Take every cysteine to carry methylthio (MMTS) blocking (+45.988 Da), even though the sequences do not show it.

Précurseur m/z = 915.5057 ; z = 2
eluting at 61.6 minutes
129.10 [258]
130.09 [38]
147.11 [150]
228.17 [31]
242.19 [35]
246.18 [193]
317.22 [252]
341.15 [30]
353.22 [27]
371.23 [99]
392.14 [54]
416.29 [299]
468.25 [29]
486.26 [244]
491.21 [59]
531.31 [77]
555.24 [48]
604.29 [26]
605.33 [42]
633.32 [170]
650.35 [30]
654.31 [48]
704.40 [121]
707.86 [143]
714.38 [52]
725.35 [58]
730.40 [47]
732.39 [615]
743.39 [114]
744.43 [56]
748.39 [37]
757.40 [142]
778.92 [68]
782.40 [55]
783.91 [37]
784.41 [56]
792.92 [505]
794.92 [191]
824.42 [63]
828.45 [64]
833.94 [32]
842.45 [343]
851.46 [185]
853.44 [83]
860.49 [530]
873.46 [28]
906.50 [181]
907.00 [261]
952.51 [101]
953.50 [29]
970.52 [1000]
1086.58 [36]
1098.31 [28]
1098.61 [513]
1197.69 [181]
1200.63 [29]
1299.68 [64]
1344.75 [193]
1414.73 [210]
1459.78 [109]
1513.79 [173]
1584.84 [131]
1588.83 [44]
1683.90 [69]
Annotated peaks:
970.52: y9+
732.39: b6+
860.49: b7+
1098.61: y10+
792.92: b14++
842.45: b15++
416.29: y4+
907.00: precursor-NH3++
129.10: y1-H2O+
317.22: y3+
486.26: b4+
1414.73: b12+
1344.75: y12+
246.18: y2+
794.92: y14++
851.46: y15++
906.50: precursor-H2O++
1197.69: y11+
1513.79: b13+
633.32: b5+
147.11: y1+
707.86: b12++
757.40: b13++
1584.84: b14+
704.40: a6+
1459.78: y13+
952.51: y9-H2O+
371.23: b3+
531.31: y5+
1683.90: b15+
1299.68: b11+
491.21: internal EDFV
744.43: y7+
784.41: b14-NH3++
392.14: internal EDF
714.38: b6-H2O+
654.31: internal PENVDV
555.24: internal PENVD
730.40: y13++
1588.83: y14+
605.33: a5+
130.09: y1-NH3+
783.91: b14-H2O++
748.39: b13-H2O++
1086.58: b9+
242.19: b2+
833.94: b15-NH3++
228.17: y2-H2O+
650.35: b11++
341.15: internal PEN
1200.63: b10+
953.50: y9-NH3+
468.25: b4-H2O+
873.46: y8+
353.22: b3-H2O+
Peptide: KLEDFVKPENVDVAVK, 99%
Mods: none | Elemental formula: C83H136N20O26 | Calculated mass: 1828.9935 Da | Intensity explained: 94% | Backbone bonds with an ion: 15 of 15 | Protein: Squalene synthase (Fdft1, Q02769) | Position in protein: 242-257 | Taxon: Rattus norvegicus | Measured neutral mass: 1828.997 Da | Order not shown by the fragments: none

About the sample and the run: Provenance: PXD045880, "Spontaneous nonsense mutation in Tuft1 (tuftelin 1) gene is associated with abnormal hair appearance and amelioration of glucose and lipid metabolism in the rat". The biological source of the sample is Rattus norvegicus. Sample details: strain: BXH6 recombinant inbred; material: liver; genotype: wild type. The peptides result from digestion with trypsin. For these measurements the instrument was Orbitrap Exploris 480 and fragmentation was done by HCD.